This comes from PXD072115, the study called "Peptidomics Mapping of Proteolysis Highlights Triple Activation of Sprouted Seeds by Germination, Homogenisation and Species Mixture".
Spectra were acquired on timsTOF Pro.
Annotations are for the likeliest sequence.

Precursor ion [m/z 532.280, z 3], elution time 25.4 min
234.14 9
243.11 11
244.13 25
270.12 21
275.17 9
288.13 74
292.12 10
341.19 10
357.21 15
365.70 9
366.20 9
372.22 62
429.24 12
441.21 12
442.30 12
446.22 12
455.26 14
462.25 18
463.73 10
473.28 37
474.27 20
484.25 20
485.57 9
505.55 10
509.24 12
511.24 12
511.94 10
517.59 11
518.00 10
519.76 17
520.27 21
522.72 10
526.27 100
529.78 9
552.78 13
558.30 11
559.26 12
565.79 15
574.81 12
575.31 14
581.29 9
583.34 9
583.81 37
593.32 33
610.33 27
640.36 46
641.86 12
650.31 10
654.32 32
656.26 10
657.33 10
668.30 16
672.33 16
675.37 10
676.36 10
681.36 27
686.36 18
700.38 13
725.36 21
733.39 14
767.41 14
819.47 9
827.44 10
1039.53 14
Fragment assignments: 275.17 y3 +GAK, 372.22 y4 +P, 473.28 y5 +T, 610.33 y6 +H, 681.36 y7 +A, 341.19 y7(2+), 462.25 y9(2+) +IE, 519.76 y10(2+) +D, 583.81 y11(2+) +K, 640.36 y12(2+) +I, 733.39 y13(2+) +W, 672.33 b5, 455.26 y5-18, 574.81 y11-18(2+), 654.32 b5-18, 767.41 b6-18, 484.25 b8-18(2+), 552.78 b9-18(2+), 288.13 a2, 526.27 precursor-18(3+), 244.13 int(KD), 357.21 int(IKD), 520.27 y10(2+) iso1
Putative peptide: EWIKDIEAHTPGAK [99%]
Chemical formula: C72H111N19O22 | Explained intensity: 57% | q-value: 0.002 | Residues the ladder does not order: I6-E7, G12-K14